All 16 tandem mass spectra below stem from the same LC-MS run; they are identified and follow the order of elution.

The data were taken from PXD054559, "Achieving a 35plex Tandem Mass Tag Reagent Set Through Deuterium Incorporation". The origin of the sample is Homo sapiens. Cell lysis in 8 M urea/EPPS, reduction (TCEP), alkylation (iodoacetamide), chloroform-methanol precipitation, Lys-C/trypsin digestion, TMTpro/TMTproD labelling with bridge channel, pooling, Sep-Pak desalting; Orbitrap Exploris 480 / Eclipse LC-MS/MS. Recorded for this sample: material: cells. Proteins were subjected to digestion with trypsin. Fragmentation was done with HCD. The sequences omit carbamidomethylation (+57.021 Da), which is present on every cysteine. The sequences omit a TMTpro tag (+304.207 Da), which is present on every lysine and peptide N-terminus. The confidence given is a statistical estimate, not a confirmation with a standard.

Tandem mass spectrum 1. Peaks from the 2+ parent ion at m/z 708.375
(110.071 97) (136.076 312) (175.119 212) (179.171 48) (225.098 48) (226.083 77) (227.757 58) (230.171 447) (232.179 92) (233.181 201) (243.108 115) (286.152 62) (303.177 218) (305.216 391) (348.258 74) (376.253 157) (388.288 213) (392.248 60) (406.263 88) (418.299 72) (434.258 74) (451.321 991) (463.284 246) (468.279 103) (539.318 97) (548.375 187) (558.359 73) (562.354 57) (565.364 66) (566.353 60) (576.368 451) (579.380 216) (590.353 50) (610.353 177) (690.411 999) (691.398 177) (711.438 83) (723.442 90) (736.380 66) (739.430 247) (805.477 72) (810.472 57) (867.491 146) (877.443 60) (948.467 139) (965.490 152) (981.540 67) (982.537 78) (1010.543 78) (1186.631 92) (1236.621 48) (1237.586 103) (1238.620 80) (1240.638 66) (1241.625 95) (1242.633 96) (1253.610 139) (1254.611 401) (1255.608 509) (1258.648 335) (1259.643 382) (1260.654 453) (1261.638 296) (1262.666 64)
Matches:
1) YAAISSSEQR, probability 90%
Elemental formula: C54[13C]7H99N15[15N]2O21
Calculated monoisotopic mass: 1414.7377 Da
Intensity explained: 18%
Organism: Homo sapiens
What each peak is: 175.12 [y1+]; 303.18 [y2+]; 877.44 [y8+]; 948.47 [y9+]; 468.28 [b1+]; 539.32 [b2+]; 610.35 [b3+]; 723.44 [b4+]; 810.47 [b5+]; 1241.63 [b9+]; 286.15 [y2-NH3+]; 136.08 [imm(Y)]; 305.22 [whole tag]; 1242.63 [b9+ 13C]

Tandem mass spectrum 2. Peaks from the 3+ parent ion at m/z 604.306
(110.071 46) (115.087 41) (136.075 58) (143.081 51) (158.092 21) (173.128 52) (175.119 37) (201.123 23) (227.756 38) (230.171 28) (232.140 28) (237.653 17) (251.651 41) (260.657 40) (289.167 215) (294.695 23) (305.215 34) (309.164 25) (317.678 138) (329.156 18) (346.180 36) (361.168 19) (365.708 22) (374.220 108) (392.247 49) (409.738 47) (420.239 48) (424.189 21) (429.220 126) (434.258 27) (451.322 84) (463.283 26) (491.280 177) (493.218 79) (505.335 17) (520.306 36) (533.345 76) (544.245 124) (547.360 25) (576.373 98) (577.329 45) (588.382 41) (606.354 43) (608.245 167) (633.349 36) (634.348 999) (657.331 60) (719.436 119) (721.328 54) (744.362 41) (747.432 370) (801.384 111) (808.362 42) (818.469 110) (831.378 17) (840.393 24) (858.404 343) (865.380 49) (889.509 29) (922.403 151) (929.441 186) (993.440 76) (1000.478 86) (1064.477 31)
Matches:
1) SQGGLAAGGSLDM[+15.9949]NGR, probability 99%
Elemental formula: C66[13C]7H124N22[15N]2O27S
Calculated monoisotopic mass: 1809.8964 Da
Intensity explained: 72%
Organism: Homo sapiens
What each peak is: 175.12 [y1+]; 232.14 [y2+]; 346.18 [y3+]; 493.22 [y4+]; 608.25 [y5+]; 721.33 [y6+]; 361.17 [y6++]; 808.36 [y7+]; 865.38 [y8+]; 922.40 [y9+]; 993.44 [y10+]; 1064.48 [y11+]; 392.25 [b1+]; 520.31 [b2+]; 577.33 [b3+]; 634.35 [b4+]; 747.43 [b5+]; 818.47 [b6+]; 889.51 [b7+]; 158.09 [y1-NH3+]; 329.16 [y3-NH3+]; 429.22 [y4-CH4SO+]; 544.25 [y5-CH4SO+]; 657.33 [y6-CH4SO+]; 744.36 [y7-CH4SO+]; 801.38 [y8-CH4SO+]; 424.19 [y8-H2O++]; 858.40 [y9-CH4SO+]; 929.44 [y10-CH4SO+]; 1000.48 [y11-CH4SO+]; 606.35 [a4+]; 719.44 [a5+]; 115.09 [internal AA-CO]; 143.08 [internal AA]; 173.13 [internal SL-CO]; 201.12 [internal SL]; 305.22 [whole tag]

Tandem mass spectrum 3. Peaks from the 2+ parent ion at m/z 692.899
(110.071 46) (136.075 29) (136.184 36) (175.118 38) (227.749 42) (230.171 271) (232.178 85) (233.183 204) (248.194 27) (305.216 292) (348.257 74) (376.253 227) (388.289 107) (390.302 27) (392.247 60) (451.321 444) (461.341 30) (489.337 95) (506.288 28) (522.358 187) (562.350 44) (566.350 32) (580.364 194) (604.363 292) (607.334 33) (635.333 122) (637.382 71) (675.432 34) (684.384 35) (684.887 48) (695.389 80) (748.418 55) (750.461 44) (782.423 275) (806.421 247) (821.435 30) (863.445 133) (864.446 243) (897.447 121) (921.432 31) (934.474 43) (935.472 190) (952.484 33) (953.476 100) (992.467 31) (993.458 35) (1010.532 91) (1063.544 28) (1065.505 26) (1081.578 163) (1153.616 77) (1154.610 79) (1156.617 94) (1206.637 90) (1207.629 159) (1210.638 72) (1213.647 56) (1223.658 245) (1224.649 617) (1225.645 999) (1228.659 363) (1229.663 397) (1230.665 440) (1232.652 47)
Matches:
1) SNELDAK, probability 90%
Elemental formula: C47[13C]14H103N11[15N]4O20
Calculated monoisotopic mass: 1383.7855 Da
Intensity explained: 18%
Organism: Homo sapiens
What each peak is: 451.32 [y1+]; 522.36 [y2+]; 637.38 [y3+]; 750.46 [y4+]; 392.25 [b1+]; 506.29 [b2+]; 635.33 [b3+]; 748.42 [b4+]; 863.45 [b5+]; 934.47 [b6+]; 607.33 [a3+]; 684.38 [parent-NH3++]; 305.22 [whole tag]; 684.89 [parent-NH3++ 13C]

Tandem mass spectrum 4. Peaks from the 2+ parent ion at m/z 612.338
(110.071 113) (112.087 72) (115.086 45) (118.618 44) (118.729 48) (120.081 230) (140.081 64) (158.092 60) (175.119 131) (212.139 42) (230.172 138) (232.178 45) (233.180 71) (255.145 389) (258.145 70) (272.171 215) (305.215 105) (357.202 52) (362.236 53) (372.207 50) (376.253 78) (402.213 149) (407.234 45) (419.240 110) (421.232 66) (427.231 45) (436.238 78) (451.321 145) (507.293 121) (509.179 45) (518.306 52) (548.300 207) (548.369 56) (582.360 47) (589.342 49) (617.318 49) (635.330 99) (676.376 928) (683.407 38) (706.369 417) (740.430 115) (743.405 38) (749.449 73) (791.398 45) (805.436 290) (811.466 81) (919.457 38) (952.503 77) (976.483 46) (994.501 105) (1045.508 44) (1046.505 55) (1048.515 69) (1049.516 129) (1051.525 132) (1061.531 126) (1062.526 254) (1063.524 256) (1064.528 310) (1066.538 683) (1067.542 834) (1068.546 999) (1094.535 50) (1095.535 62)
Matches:
1) GADSAVFPR, probability 99%
Elemental formula: C48[13C]7H87N13[15N]2O16
Calculated monoisotopic mass: 1222.6631 Da
Intensity explained: 39%
Organism: Homo sapiens
What each peak is: 175.12 [y1+]; 272.17 [y2+]; 419.24 [y3+]; 518.31 [y4+]; 589.34 [y5+]; 676.38 [y6+]; 791.40 [y7+]; 362.24 [b1+]; 548.30 [b3+]; 635.33 [b4+]; 706.37 [b5+]; 805.44 [b6+]; 952.50 [b7+]; 158.09 [y1-NH3+]; 255.15 [y2-NH3+]; 402.21 [y3-NH3+]; 617.32 [b4-H2O+]; 258.15 [internal SAV]; 112.09 [imm(R-NH3)]; 120.08 [imm(F)]; 305.22 [whole tag]

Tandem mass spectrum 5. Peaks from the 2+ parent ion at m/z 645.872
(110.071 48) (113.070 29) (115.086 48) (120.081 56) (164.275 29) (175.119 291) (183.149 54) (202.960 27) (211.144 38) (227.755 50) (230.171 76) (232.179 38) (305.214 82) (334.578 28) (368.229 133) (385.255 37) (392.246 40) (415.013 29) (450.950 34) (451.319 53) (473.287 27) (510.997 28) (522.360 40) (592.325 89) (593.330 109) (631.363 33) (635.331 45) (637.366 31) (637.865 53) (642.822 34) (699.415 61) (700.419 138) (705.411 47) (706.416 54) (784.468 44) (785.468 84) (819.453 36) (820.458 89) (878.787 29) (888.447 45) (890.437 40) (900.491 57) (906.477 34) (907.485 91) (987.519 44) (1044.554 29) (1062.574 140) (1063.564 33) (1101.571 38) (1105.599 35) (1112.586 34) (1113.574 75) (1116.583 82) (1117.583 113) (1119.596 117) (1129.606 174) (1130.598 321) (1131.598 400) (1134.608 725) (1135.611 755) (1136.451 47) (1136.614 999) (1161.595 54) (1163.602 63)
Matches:
1) SAELNSPLR, probability 90%
Elemental formula: C49[13C]7H96N14[15N]2O18
Calculated monoisotopic mass: 1289.7264 Da
Intensity explained: 12%
Organism: Homo sapiens
What each peak is: 175.12 [y1+]; 385.26 [y3+]; 699.42 [y6+]; 392.25 [b1+]; 592.33 [b3+]; 705.41 [b4+]; 819.45 [b5+]; 906.48 [b6+]; 368.23 [y3-NH3+]; 305.21 [whole tag]

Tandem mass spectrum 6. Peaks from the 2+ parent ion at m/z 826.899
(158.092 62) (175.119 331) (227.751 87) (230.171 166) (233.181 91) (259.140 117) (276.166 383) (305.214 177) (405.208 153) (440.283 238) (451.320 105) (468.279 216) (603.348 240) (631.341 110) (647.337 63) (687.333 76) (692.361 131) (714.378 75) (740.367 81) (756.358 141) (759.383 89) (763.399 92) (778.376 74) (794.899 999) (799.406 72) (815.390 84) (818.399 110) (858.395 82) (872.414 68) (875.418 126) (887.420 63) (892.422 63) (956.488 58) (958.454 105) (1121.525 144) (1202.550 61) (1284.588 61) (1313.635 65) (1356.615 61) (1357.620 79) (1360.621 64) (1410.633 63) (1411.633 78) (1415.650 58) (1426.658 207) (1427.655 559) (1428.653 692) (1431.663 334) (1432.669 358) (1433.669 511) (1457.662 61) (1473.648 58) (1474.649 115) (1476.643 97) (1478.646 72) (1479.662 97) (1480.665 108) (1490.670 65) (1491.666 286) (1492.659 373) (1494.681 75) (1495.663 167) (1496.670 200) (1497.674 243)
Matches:
1) YYM[+15.9949]NQVEETR, probability 99%
Elemental formula: C65[13C]7H110N16[15N]2O24S
Calculated monoisotopic mass: 1651.7837 Da
Intensity explained: 36%
Organism: Homo sapiens
What each peak is: 175.12 [y1+]; 276.17 [y2+]; 405.21 [y3+]; 875.42 [y7+]; 468.28 [b1+]; 631.34 [b2+]; 778.38 [b3+]; 892.42 [b4+]; 158.09 [y1-NH3+]; 259.14 [y2-NH3+]; 858.40 [y7-NH3+]; 958.45 [y8-CH4SO+]; 1121.53 [y9-CH4SO+]; 714.38 [b3-CH4SO+]; 1313.64 [b8-CH4SO+]; 440.28 [a1+]; 603.35 [a2+]; 794.90 [parent-CH4SO++]; 305.21 [whole tag]

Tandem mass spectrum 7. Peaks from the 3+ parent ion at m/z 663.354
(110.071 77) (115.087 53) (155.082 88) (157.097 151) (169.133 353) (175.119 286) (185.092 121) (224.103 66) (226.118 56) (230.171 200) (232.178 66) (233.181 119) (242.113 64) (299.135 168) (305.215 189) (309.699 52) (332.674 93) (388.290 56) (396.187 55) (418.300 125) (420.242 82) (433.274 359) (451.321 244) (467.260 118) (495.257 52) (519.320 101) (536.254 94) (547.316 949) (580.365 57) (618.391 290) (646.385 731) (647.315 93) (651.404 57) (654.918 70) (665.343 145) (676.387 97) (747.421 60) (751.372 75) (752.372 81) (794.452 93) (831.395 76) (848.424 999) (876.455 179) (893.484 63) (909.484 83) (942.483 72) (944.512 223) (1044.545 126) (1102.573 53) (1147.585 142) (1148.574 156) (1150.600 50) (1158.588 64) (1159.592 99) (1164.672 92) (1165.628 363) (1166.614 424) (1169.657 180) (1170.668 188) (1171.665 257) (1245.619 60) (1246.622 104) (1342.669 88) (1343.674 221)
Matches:
1) QNVPSGGPVPSPQTYR, probability 99%
Elemental formula: C81[13C]7H139N23[15N]2O27
Calculated monoisotopic mass: 1987.0448 Da
Intensity explained: 53%
Organism: Homo sapiens
What each peak is: 175.12 [y1+]; 332.67 [y5++]; 751.37 [y6+]; 848.42 [y7+]; 1044.55 [y9+]; 1158.59 [y11+]; 1245.62 [y12+]; 1342.67 [y13+]; 433.27 [b1+]; 547.32 [b2+]; 646.39 [b3+]; 944.51 [b7+]; 647.32 [y5-NH3+]; 831.40 [y7-NH3+]; 519.32 [a2+]; 618.39 [a3+]; 155.08 [internal GP]; 157.10 [internal PS-CO]; 185.09 [internal PS]; 224.10 [internal PSG-H2O]; 226.12 [internal PQ]; 242.11 [internal PSG]; 299.14 [internal PSGG]; 396.19 [internal PSGGP]; 495.26 [internal PSGGPV]; 305.22 [whole tag]

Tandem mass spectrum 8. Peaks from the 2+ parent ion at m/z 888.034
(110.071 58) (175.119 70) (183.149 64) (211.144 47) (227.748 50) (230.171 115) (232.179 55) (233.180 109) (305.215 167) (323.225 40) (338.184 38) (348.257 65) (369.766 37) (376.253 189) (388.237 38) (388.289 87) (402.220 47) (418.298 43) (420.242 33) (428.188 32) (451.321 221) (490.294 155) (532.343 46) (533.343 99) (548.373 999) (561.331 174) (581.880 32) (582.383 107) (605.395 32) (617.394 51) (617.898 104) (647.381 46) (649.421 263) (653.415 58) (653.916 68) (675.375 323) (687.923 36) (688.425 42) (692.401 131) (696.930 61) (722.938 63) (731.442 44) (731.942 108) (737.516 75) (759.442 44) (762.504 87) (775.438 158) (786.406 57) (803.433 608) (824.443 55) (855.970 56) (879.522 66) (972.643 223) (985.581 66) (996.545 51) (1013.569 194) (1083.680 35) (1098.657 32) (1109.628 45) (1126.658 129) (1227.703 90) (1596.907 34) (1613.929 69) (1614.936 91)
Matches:
1) ANANQPLLTPK, probability 99%
Elemental formula: C67[13C]14H137N17[15N]4O22
Calculated monoisotopic mass: 1774.0598 Da
Intensity explained: 66%
Organism: Homo sapiens
What each peak is: 451.32 [y1+]; 548.37 [y2+]; 649.42 [y3+]; 762.50 [y4+]; 972.64 [y6+]; 376.25 [b1+]; 490.29 [b2+]; 561.33 [b3+]; 675.38 [b4+]; 803.43 [b5+]; 1013.57 [b7+]; 1126.66 [b8+]; 1227.70 [b9+]; 1083.68 [y7-NH3+]; 786.41 [b5-NH3+]; 996.55 [b7-NH3+]; 1109.63 [b8-NH3+]; 348.26 [a1+]; 647.38 [a4+]; 775.44 [a5+]; 985.58 [a7+]; 1098.66 [a8+]; 879.52 [parent-NH3++]; 183.15 [internal PL-CO]; 211.14 [internal PL]; 428.19 [internal NANQ]; 305.22 [whole tag]

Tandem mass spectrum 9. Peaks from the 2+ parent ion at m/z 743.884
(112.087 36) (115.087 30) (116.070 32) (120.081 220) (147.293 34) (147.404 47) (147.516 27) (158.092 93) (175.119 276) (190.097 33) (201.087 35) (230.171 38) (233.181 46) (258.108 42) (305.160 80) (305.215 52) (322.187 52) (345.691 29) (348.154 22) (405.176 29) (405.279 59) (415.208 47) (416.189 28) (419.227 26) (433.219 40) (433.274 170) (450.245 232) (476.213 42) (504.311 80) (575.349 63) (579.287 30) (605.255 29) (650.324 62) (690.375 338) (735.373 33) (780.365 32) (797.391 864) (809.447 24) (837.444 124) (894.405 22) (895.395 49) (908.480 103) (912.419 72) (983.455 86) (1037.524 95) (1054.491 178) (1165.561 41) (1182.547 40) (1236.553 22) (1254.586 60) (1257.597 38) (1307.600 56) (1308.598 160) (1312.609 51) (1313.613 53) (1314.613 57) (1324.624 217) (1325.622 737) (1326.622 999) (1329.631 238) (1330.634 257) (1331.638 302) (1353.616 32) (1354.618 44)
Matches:
1) QAADFAEQFR, probability 99%
Elemental formula: C60[13C]7H100N16[15N]2O20
Calculated monoisotopic mass: 1485.7537 Da
Intensity explained: 50%
Organism: Homo sapiens
What each peak is: 175.12 [y1+]; 322.19 [y2+]; 450.25 [y3+]; 579.29 [y4+]; 650.32 [y5+]; 797.39 [y6+]; 912.42 [y7+]; 983.46 [y8+]; 1054.49 [y9+]; 433.27 [b1+]; 504.31 [b2+]; 575.35 [b3+]; 690.38 [b4+]; 837.44 [b5+]; 908.48 [b6+]; 1037.52 [b7+]; 1165.56 [b8+]; 158.09 [y1-NH3+]; 305.16 [y2-NH3+]; 433.22 [y3-NH3+]; 780.37 [y6-NH3+]; 894.41 [y7-H2O+]; 895.40 [y7-NH3+]; 405.28 [a1+]; 809.45 [a5+]; 735.37 [parent-NH3++]; 201.09 [internal AE]; 258.11 [internal EQ]; 348.15 [internal FAE]; 405.18 [internal EQF]; 476.21 [internal FAEQ]; 112.09 [imm(R-NH3)]; 120.08 [imm(F)]; 305.22 [whole tag]

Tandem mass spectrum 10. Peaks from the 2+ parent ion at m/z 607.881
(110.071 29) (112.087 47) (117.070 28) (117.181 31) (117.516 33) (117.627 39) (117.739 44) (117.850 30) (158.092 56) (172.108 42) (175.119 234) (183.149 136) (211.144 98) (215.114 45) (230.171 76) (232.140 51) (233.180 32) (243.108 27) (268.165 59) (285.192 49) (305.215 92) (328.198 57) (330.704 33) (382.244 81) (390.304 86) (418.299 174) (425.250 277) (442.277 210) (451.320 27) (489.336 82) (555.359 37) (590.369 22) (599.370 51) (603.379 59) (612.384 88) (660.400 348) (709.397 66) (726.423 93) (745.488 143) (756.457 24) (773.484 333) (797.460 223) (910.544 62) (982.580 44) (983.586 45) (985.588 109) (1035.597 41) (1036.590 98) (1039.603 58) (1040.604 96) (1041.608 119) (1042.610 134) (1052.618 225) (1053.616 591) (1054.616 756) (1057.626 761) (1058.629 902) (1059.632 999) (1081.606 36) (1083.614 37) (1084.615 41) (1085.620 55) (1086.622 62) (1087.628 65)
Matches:
1) LANGLPLGR, probability 99%
Elemental formula: C48[13C]7H96N14[15N]2O14
Calculated monoisotopic mass: 1213.7467 Da
Intensity explained: 32%
Organism: Homo sapiens
What each peak is: 175.12 [y1+]; 232.14 [y2+]; 442.28 [y4+]; 555.36 [y5+]; 612.38 [y6+]; 726.42 [y7+]; 797.46 [y8+]; 418.30 [b1+]; 489.34 [b2+]; 603.38 [b3+]; 660.40 [b4+]; 773.48 [b5+]; 158.09 [y1-NH3+]; 215.11 [y2-NH3+]; 328.20 [y3-NH3+]; 425.25 [y4-NH3+]; 709.40 [y7-NH3+]; 756.46 [b5-NH3+]; 390.30 [a1+]; 745.49 [a5+]; 599.37 [parent-NH3++]; 243.11 [internal ANG]; 268.17 [internal GLP]; 112.09 [imm(R-NH3)]; 305.22 [whole tag]

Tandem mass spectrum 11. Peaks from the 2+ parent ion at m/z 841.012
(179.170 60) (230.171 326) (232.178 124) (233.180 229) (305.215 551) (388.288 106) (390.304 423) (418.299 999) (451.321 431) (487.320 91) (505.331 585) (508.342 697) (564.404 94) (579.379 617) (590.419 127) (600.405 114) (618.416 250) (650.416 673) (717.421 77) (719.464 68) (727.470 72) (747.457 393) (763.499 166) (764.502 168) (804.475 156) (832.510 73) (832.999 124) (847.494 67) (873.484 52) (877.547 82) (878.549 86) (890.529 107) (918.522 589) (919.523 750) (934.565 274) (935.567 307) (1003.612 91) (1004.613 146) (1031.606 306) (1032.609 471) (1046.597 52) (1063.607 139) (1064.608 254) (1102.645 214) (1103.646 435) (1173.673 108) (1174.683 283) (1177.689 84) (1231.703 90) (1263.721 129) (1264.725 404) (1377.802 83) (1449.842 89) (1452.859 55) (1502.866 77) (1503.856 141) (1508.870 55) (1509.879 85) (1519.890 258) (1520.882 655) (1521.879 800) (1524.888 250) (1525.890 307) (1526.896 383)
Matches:
1) ISIEGNIAAGK, probability 99%
Elemental formula: C62[13C]14H131N15[15N]4O22
Calculated monoisotopic mass: 1680.0067 Da
Intensity explained: 53%
Organism: Homo sapiens
What each peak is: 451.32 [y1+]; 508.34 [y2+]; 579.38 [y3+]; 650.42 [y4+]; 763.50 [y5+]; 877.55 [y6+]; 934.57 [y7+]; 1063.61 [y8+]; 1263.72 [y10+]; 418.30 [b1+]; 505.33 [b2+]; 618.42 [b3+]; 747.46 [b4+]; 804.48 [b5+]; 918.52 [b6+]; 1031.61 [b7+]; 1102.65 [b8+]; 1173.67 [b9+]; 487.32 [b2-H2O+]; 600.41 [b3-H2O+]; 390.30 [a1+]; 590.42 [a3+]; 719.46 [a4+]; 890.53 [a6+]; 1003.61 [a7+]; 305.22 [whole tag]; 878.55 [y6+ 13C]; 935.57 [y7+ 13C]

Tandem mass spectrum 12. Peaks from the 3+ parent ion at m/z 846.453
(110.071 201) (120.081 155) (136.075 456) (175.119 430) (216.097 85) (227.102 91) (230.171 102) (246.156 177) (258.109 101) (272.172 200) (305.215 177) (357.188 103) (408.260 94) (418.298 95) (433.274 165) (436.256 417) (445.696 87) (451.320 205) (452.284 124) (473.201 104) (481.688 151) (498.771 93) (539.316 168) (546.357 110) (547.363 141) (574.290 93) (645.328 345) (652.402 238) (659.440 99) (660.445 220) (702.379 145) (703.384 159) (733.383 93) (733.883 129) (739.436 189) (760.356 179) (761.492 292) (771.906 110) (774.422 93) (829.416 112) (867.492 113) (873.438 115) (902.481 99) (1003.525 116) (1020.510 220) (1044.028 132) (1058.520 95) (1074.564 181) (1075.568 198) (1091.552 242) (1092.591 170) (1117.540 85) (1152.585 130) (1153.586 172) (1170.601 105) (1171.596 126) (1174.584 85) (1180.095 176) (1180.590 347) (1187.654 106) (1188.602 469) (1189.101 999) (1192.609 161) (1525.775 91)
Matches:
1) FSLSQESSYIATQYSLRPR, probability 90%
Elemental formula: C107[13C]7H178N28[15N]2O35
Calculated monoisotopic mass: 2536.3246 Da
Intensity explained: 31%
Organism: Homo sapiens
What each peak is: 175.12 [y1+]; 272.17 [y2+]; 452.28 [b1+]; 539.32 [b2+]; 652.40 [b3+]; 739.44 [b4+]; 867.49 [b5+]; 1170.60 [b8+]; 774.42 [y6-NH3+]; 902.48 [y7-NH3+]; 1003.53 [y8-NH3+]; 1074.56 [y9-NH3+]; 1187.65 [y10-NH3+]; 1152.59 [b8-H2O+]; 120.08 [imm(F)]; 136.08 [imm(Y)]; 305.22 [whole tag]; 1075.57 [y9-NH3+ 13C]; 1153.59 [b8-H2O+ 13C]; 1171.60 [b8+ 13C]

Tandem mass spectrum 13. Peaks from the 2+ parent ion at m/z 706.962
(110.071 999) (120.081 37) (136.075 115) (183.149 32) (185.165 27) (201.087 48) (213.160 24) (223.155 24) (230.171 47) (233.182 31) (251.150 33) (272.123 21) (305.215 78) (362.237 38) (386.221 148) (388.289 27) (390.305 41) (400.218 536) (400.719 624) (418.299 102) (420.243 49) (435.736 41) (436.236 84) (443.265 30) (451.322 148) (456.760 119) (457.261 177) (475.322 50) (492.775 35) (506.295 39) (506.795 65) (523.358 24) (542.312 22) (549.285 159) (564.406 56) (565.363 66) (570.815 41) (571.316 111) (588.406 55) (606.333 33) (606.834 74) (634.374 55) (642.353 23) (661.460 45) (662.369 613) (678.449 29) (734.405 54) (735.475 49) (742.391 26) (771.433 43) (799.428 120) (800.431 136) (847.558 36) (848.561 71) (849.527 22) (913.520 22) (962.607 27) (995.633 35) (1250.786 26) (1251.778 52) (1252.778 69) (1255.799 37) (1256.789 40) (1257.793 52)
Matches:
1) GILFLNK, probability 85%
2) GLLFINK, probability 5%
Elemental formula: C55[13C]14H115N11[15N]4O15
Calculated monoisotopic mass: 1411.9048 Da
Intensity explained: 10%
What each peak is for the first candidate: 451.32 [y1+]; 565.36 [y2+]; 678.45 [y3+]; 362.24 [b1+]; 475.32 [b2+]; 588.41 [b3+]; 735.48 [b4+]; 848.56 [b5+]; 962.61 [b6+]; 120.08 [imm(F)]; 305.22 [whole tag]

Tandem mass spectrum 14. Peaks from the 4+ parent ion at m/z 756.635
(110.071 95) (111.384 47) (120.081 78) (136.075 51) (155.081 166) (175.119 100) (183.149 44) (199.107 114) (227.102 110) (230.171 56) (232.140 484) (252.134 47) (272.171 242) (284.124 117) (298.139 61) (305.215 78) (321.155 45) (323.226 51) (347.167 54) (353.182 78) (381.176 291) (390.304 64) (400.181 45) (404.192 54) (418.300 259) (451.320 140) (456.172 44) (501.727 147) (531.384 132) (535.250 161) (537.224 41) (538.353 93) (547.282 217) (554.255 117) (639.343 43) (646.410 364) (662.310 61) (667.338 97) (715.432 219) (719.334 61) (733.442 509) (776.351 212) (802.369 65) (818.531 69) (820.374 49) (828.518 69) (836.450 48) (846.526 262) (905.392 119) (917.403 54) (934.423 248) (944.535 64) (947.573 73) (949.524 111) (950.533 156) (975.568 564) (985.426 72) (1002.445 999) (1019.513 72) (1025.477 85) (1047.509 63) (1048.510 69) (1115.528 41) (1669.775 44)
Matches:
1) LLDSLEPPGEPGPSTNIPENDTVDGR, probability 99%
Elemental formula: C123[13C]7H208N32[15N]2O48
Calculated monoisotopic mass: 3022.5056 Da
Intensity explained: 72%
Organism: Homo sapiens
What each peak is: 175.12 [y1+]; 232.14 [y2+]; 347.17 [y3+]; 547.28 [y5+]; 662.31 [y6+]; 776.35 [y7+]; 905.39 [y8+]; 1002.45 [y9+]; 501.73 [y9++]; 1115.53 [y10+]; 418.30 [b1+]; 531.38 [b2+]; 646.41 [b3+]; 733.44 [b4+]; 846.53 [b5+]; 975.57 [b6+]; 985.43 [y9-NH3+]; 715.43 [b4-H2O+]; 828.52 [b5-H2O+]; 390.30 [a1+]; 818.53 [a5+]; 947.57 [a6+]; 155.08 [internal PG]; 199.11 [internal EP-CO]; 227.10 [internal EP]; 252.13 [internal PPG]; 284.12 [internal PGE]; 381.18 [internal EPPG]; 400.18 [internal PSTN]; 456.17 [internal PEND]; 535.25 [internal PPGEPG]; 554.26 [internal PGPSTN]; 305.22 [whole tag]

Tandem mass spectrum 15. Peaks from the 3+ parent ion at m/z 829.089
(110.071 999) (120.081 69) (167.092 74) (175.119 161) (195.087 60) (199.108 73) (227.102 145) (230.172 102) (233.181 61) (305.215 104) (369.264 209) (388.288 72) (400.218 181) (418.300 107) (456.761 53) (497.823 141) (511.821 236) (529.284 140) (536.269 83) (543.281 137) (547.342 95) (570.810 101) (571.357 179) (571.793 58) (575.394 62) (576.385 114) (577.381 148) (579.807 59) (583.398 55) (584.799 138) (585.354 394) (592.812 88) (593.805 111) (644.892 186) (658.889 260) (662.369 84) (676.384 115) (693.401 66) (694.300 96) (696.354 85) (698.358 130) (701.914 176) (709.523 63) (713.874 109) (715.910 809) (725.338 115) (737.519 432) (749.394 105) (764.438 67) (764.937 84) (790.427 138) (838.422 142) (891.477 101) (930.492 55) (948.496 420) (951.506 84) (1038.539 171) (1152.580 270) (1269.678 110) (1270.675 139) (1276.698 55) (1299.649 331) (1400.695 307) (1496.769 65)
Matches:
1) IEENTGHTFNSLLCNLYR, probability 99%
Elemental formula: C102[13C]7H170N28[15N]2O34S
Calculated monoisotopic mass: 2484.2392 Da
Intensity explained: 41%
Organism: Homo sapiens
What each peak is: 175.12 [y1+]; 725.34 [y5+]; 838.42 [y6+]; 951.51 [y7+]; 1038.54 [y8+]; 1152.58 [y9+]; 1299.65 [y10+]; 1400.70 [y11+]; 418.30 [b1+]; 547.34 [b2+]; 676.38 [b3+]; 790.43 [b4+]; 891.48 [b5+]; 948.50 [b6+]; 543.28 [b7++]; 593.81 [b8++]; 930.49 [b6-H2O+]; 584.80 [b8-H2O++]; 110.07 [imm(H)]; 120.08 [imm(F)]; 305.22 [whole tag]

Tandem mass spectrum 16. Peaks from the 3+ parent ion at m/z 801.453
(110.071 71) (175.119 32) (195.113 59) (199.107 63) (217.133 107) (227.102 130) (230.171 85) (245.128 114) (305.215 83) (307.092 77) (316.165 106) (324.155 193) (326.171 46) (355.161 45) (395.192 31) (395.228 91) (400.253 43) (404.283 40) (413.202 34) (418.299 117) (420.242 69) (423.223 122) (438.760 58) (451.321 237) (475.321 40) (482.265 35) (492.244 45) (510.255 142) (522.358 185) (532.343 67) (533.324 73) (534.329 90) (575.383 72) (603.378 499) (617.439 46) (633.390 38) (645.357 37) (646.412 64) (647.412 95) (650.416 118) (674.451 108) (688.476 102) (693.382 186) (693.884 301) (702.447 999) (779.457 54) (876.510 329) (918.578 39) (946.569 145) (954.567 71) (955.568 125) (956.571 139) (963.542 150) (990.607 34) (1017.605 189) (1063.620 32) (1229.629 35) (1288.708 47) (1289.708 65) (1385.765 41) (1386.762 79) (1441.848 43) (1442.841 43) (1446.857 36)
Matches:
1) LGGAVPFAPPEVSPEQAK, probability 90%
Elemental formula: C98[13C]14H178N22[15N]4O31
Calculated monoisotopic mass: 2401.3502 Da
Intensity explained: 76%
Organism: Homo sapiens
What each peak is: 451.32 [y1+]; 522.36 [y2+]; 650.42 [y3+]; 779.46 [y4+]; 876.51 [y5+]; 438.76 [y5++]; 963.54 [y6+]; 1288.71 [y9+]; 1385.77 [y10+]; 693.38 [y10++]; 418.30 [b1+]; 475.32 [b2+]; 532.34 [b3+]; 603.38 [b4+]; 702.45 [b5+]; 946.57 [b7+]; 1017.61 [b8+]; 633.39 [y3-NH3+]; 575.38 [a4+]; 674.45 [a5+]; 918.58 [a7+]; 195.11 [internal PP]; 199.11 [internal PE-CO]; 217.13 [internal PF-CO]; 227.10 [internal PE]; 245.13 [internal PF]; 316.17 [internal PFA]; 324.16 [internal PPE]; 326.17 [internal PEV]; 355.16 [internal PEQ]; 395.19 [internal APPE]; 413.20 [internal PEVS]; 423.22 [internal PPEV]; 510.26 [internal PPEVS]; 305.22 [whole tag]; 693.88 [y10++ 13C]; 1289.71 [y9+ 13C]